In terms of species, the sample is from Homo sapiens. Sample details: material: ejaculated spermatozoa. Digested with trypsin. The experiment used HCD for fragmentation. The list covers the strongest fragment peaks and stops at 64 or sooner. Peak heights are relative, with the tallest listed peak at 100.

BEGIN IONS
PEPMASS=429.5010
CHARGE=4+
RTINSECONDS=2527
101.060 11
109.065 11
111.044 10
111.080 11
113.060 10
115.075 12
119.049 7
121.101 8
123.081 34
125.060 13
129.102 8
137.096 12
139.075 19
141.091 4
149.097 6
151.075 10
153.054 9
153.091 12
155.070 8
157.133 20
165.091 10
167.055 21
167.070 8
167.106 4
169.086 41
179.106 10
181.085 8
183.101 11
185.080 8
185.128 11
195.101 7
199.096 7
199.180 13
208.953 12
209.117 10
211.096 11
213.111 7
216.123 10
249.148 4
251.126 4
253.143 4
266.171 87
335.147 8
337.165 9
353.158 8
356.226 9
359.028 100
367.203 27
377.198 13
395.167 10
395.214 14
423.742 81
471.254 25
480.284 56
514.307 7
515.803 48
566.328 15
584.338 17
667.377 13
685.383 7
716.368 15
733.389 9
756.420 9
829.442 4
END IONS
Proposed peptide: KNIDLTAIISDLRSR (secure, 99%)
Modifications: none; Chemical formula: C73H131N23O24; Matched intensity: 45%; Bond coverage: 9 of 14; Source protein: Outer dense fiber protein 2 (ODF2, Q5BJF6)
Marked peaks: y4^2 (266.171), y5^3 (216.123), y6 (733.389), y6^2 (367.203), y7^2 (423.742), y8^2 (480.284), y9^2 (515.803), y10^2 (566.328), b3 (356.226), b4 (471.254), b5 (584.338), b6 (685.383), b7 (756.420), y4-17 (514.307), y6-17 (716.368), y7-17 (829.442), b6-18 (667.377), internal-AI-28 (157.133), internal-AI (185.128)